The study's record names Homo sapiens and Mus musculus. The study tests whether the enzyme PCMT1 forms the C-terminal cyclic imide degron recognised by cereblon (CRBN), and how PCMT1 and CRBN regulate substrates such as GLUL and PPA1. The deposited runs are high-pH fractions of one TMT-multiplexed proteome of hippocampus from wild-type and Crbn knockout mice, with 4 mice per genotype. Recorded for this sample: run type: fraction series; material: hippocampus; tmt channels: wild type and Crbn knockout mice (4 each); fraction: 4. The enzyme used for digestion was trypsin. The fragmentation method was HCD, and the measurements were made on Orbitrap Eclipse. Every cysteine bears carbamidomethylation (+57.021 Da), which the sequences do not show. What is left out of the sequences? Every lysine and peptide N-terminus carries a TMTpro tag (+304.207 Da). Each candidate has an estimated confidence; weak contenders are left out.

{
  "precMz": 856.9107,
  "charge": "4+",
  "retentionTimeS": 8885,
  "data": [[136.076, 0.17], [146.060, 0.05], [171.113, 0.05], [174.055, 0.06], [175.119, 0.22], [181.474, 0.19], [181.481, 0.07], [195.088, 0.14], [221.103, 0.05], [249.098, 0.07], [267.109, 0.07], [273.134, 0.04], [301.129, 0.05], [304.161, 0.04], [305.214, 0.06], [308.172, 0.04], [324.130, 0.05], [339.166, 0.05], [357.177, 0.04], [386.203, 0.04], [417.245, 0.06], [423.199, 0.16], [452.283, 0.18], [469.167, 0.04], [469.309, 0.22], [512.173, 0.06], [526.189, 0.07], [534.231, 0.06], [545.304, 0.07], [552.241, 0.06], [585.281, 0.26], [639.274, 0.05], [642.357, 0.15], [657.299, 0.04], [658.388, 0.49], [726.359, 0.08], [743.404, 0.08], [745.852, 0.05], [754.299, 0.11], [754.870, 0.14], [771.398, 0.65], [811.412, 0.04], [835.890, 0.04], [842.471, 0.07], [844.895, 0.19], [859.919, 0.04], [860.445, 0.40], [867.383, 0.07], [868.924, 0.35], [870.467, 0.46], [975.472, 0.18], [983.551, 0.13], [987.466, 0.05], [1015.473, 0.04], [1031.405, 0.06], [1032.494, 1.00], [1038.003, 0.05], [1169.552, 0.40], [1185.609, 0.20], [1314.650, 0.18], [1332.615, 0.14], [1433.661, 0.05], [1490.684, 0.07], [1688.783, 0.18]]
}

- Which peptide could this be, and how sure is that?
  FW(kyn)EVISDEHGIDPTGTYHGDSDLQLER
Reliability: fairly confident

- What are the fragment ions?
  136.076: imm. Y
171.113: internal-GI
175.119: y1
195.088: internal-HG
249.098: internal-EH-H2O
267.109: internal-EH
273.134: internal-YH-CO
301.129: internal-YH
304.161: y2
305.214: whole tag
308.172: internal-HGI
324.130: internal-EHG
357.177: internal-DLQ
417.245: y3
423.199: internal-HGID
452.283: b1
469.167: internal-SDEH
545.304: y4
585.281: y10(2+)
642.357: b2
657.299: internal-PTGTYH
658.388: y5
726.359: b9(2+)
743.404: a3
745.852: y13(2+)
754.870: b10(2+)
771.398: b3
811.412: b11(2+)
835.890: y15-H2O(2+)
842.471: a4
844.895: y15(2+)
859.919: b12-H2O(2+)
860.445: y7
868.924: b12(2+)
870.467: b4
975.472: y8
983.551: b5
987.466: y18(2+)
1015.473: y9-NH3
1032.494: y9
1038.003: b16-H2O(2+)
1169.552: y10
1185.609: b7
1314.650: b8
1332.615: y11
1433.661: y12
1490.684: y13
1688.783: y15